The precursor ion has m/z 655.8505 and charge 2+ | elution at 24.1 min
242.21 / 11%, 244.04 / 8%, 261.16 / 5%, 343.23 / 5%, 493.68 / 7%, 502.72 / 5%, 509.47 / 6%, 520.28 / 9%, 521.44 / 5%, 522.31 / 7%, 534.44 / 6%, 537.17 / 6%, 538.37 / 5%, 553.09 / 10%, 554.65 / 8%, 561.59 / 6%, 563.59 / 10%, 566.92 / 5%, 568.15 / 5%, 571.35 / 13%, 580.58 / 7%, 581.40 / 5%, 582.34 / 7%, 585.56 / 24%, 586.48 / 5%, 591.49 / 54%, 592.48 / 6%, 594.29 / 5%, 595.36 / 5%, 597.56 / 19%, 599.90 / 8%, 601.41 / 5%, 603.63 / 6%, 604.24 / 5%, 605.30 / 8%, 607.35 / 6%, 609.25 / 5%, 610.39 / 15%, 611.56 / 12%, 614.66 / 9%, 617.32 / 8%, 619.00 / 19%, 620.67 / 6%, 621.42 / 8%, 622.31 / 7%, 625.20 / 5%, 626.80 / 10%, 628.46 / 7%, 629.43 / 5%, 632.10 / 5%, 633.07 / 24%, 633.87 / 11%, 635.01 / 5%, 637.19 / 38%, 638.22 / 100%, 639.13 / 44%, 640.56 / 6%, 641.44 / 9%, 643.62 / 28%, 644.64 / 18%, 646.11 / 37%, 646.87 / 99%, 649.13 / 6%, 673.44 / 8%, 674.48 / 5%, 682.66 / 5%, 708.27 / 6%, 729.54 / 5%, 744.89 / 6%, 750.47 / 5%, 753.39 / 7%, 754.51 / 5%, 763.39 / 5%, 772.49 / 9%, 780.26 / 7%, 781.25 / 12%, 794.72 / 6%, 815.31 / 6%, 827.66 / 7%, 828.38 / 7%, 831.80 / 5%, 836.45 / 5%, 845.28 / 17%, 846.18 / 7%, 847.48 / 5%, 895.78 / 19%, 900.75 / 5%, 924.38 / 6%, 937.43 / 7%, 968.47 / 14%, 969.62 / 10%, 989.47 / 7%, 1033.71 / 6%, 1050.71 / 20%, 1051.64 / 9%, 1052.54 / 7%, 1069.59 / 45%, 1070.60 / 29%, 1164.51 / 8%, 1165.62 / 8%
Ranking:
1) LKTSQDTYINK: 99%
Backbone bonds with an ion: 7 of 10
Protein's organism: Clostridioides difficile
Order not shown by the fragments: L1-K2, S4-Q5, T7-Y8
Fragment matches: y5 at 638.22, p-H2O++ at 646.87, y9 at 1069.59, y5 isotope at 639.13, y9 isotope at 1070.60, b9 at 1050.71, y8 at 968.47, b2 at 242.21, y8 isotope at 969.62, y4-NH3 at 520.28, b9 isotope at 1051.64, b6 at 673.44, y5-NH3 at 621.42, b10 at 1164.51, b8 at 937.43, y6 at 753.39, b3 at 343.23, y2 at 261.16, b6 isotope at 674.48

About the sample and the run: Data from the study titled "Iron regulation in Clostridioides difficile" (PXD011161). The specimen is from Clostridioides difficile 050-P50-2011. Enzyme: trypsin. Acquisition details: instrument LTQ Orbitrap Elite, fragmentation CID. Fragment m/z values are accurate only to about 0.5.